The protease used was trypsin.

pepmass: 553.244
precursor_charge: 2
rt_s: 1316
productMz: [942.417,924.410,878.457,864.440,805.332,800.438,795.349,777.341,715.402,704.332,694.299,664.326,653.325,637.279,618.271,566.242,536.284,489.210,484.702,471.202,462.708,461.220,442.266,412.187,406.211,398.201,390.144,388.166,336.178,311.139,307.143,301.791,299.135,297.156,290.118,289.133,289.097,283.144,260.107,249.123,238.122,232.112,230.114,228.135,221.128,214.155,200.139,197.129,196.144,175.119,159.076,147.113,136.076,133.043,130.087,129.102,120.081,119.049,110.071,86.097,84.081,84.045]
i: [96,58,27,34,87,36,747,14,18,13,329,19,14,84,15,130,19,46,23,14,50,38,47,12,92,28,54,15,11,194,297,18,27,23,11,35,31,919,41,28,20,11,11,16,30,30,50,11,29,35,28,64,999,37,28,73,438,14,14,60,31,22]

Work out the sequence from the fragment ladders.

The neutral mass is 1104.473 Da for the 2+ precursor at m/z 553.244.

y ions: C-terminus first, starting mass water plus a proton (19.018):
y1 147.113: +128.095 = K
y2 307.143: +160.030 = C(+57.02)
y3 406.211: +99.068 = V
y4 566.242: +160.031 = C(+57.02)
y5 637.279: +71.037 = A
y6 694.299: +57.020 = G
y7 795.349: +101.050 = T
y8 942.417: +147.068 = F
Gap between the last y ion and the whole peptide (MH+): 163.06 = Y

b ions read from the N-terminal end; the starting point is a proton (1.007):
b2 311.139: +310.132 = a gap that may be F + Y (this step gives no order)
b3 412.187: +101.048 = T

Record: peptide YFTGAC(cam)VC(cam)K, matched; mass 1104.473 Da, calculated.

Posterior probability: 99%
Peak identities: Imm-K-NH3 = 84.081; Imm-F = 120.081; y1-H2O = 129.102; y1-NH3 = 130.087; Imm-C(cam) = 133.043; Imm-Y = 136.076; y1 = 147.113; internal TG = 159.076; internal FT-CO = 221.128; internal TGA = 230.114; internal C(cam)V-CO = 232.112; internal FT = 249.123; internal C(cam)V = 260.107; a2 = 283.144; internal GAC(cam) = 289.097; y2-H2O = 289.133; y2-NH3 = 290.118; y2 = 307.143; b2 = 311.139; internal GAC(cam)V = 388.166; internal TGAC(cam) = 390.144; y3 = 406.211; b3 = 412.187; y8-H2O++ = 462.708; y4 = 566.242; y5 = 637.279; y6 = 694.299; y7-H2O = 777.341; y7 = 795.349; y8-H2O = 924.410; y8 = 942.417
Further peaks fit a co-eluting peptide: NLYTTAPPTK, charge 2, m/z 553.30; its peaks: b2 = 228.135; y4 = 442.266; b6 = 664.326; y7 = 715.402; y8 = 878.457